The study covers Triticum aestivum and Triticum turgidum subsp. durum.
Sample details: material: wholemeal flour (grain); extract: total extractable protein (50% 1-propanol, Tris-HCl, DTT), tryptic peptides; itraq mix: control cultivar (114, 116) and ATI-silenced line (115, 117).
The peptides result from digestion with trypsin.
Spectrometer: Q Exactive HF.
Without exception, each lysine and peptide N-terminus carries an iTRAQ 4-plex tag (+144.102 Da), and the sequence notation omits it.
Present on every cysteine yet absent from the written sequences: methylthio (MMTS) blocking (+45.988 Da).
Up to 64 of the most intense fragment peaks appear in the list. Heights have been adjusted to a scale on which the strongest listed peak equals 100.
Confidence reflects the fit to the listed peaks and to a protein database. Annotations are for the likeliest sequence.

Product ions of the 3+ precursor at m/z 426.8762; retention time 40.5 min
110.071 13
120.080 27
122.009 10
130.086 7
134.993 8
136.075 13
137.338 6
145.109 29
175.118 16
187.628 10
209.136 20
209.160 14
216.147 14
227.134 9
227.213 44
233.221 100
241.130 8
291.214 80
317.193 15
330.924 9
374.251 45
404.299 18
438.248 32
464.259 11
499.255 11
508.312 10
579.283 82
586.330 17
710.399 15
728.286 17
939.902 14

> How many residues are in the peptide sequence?
The peptide has 8 residues.

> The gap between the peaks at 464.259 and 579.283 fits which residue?
With a residue mass of 115.027, aspartate (D) matches the gap of 115.024.

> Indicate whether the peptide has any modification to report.
Yes. On the peptide: oxidation on M7.

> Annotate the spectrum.
291.214 y1 +K, 438.248 y2 +M(+15.99), 216.147 b1 +A, 317.193 b2 +T, 464.259 b3 +F, 579.283 b4 +D, 728.286 b5 +C, 374.251 y2-CH4SO, 120.080 Imm-F, 145.109 cleaved tag

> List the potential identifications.
ATFDCLM(+15.99)K (secure)

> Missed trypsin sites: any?
Count: 0.

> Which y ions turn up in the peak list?
y1 and y2.

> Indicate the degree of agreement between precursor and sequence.
With a calculated m/z of 426.8760, the error comes to +0.5 ppm.

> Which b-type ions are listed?
b1, b2, b3, b4 and b5.